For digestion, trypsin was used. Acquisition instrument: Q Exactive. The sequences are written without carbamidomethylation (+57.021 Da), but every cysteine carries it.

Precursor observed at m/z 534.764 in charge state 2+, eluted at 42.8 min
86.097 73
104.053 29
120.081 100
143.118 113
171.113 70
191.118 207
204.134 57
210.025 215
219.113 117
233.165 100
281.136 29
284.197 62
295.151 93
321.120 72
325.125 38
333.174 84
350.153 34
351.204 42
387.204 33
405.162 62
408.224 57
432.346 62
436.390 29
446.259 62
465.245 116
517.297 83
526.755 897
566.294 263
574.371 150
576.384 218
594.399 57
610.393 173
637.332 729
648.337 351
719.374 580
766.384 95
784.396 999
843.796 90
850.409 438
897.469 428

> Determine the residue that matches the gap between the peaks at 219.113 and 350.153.
The gap comes to 131.040. The residue that fits is methionine (M), residue mass 131.040.

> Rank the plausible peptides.
AFMAMAIEGK 0.99

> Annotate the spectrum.
y2 +GK 204.134; y3 +E 333.174; y4 +I 446.259; y5 +A 517.297; y6 +M 648.337; y7 +A 719.374; y8 +M 850.409; b2 +AF 219.113; b3 +M 350.153; a2 191.118; internal AMAI 387.204; internal MAMA 405.162; imm(L/I) 86.097; imm(M) 104.053; imm(F) 120.081
Apparently also in the isolation window: AVIFATGGFGK, 2+, precursor 534.30. Ions: b2 171.113; b3 284.197; y3 351.204; y4 408.224; y5 465.245; y6 566.294; y7 637.332; y8 784.396